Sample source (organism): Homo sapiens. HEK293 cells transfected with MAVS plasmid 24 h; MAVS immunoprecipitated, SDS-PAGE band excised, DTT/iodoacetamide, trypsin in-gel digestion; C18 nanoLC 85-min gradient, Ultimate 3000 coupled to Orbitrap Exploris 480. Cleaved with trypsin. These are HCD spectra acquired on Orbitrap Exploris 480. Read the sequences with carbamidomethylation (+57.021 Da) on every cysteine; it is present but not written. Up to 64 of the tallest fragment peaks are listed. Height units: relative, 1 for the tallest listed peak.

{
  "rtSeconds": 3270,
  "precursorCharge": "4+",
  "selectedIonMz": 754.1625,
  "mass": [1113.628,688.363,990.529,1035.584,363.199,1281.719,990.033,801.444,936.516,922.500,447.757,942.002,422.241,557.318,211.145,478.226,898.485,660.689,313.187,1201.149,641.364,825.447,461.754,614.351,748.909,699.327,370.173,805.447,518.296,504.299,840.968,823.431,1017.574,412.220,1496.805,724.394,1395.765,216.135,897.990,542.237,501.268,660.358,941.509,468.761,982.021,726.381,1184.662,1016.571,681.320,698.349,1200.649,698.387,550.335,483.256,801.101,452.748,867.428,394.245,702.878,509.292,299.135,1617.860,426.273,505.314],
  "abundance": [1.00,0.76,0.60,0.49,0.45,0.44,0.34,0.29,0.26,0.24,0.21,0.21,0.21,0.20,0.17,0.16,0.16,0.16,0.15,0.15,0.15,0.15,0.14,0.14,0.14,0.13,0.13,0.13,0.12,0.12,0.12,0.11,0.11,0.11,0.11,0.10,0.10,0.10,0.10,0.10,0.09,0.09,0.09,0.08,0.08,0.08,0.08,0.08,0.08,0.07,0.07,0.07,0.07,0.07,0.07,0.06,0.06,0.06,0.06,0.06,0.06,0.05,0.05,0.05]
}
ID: LPTSSKPPGAVPSNALTNPAPSKLPIN(deam)STR
ID confidence: 99%
Mods: deamidation on N27; Elemental formula: C132H221N37O43; Calculated mass: 3012.6244 Da; Precursor mass error: -1.2 ppm; Explained intensity: 80%; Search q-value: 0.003; Species: Homo sapiens
Fragment annotation: 211.145 b2 | 216.135 internal SK | 299.135 internal PSN | 313.187 internal SKP | 363.199 y3 | 370.173 internal PSNA | 422.241 internal PPGAV | 426.273 internal PSKL | 468.761 b10++ | 478.226 y4 | 483.256 internal PSNAL | 501.268 internal PTSSK | 509.292 b11-H2O++ | 518.296 b11++ | 557.318 y10++ | 614.351 b6 | 641.364 y12++ | 660.358 y19+++ | 660.689 y19+++ M+1 | 688.363 y6 | 698.387 y13++ | 702.878 b15++ | 748.909 y14++ | 801.444 y7 | 805.447 y15++ | 840.968 y16++ | 897.990 y17++ | 898.485 y17++ M+1 | 936.516 b10 | 941.509 y18++ | 942.002 b20-H2O++ | 990.033 y19++ | 990.529 b21-H2O++ | 1016.571 y9 | 1017.574 b11-H2O | 1035.584 b11 | 1113.628 y10 | 1184.662 y11 | 1200.649 y24++ | 1201.149 y24++ M+1 | 1281.719 y12 | 1395.765 y13 | 1496.805 y14